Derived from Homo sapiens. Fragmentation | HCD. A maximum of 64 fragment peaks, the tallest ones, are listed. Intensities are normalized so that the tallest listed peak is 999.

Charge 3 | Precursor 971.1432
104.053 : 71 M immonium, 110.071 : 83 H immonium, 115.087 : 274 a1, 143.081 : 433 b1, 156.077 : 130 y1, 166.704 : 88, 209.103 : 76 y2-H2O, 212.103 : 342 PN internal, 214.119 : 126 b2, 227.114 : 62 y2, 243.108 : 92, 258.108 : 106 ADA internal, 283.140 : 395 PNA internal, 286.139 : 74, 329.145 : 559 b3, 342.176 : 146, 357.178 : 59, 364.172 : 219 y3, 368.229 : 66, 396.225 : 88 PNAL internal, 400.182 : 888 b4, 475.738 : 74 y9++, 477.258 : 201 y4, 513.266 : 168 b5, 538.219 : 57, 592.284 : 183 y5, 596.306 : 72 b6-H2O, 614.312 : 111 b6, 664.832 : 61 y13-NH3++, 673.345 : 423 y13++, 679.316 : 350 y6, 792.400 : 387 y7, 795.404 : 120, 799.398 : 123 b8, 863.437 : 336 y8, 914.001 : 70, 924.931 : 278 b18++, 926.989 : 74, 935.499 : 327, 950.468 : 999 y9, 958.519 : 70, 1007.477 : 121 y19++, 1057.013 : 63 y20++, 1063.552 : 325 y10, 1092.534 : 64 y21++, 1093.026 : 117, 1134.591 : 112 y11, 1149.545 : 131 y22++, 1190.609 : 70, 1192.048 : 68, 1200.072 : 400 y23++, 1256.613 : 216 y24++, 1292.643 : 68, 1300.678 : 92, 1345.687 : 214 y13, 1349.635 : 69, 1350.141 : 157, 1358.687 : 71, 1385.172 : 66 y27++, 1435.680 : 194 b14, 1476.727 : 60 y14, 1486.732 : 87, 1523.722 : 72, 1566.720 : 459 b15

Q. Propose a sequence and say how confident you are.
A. (carb)-VADALTNAVAHVDDMPNALSALSDLHAH, probability 0.99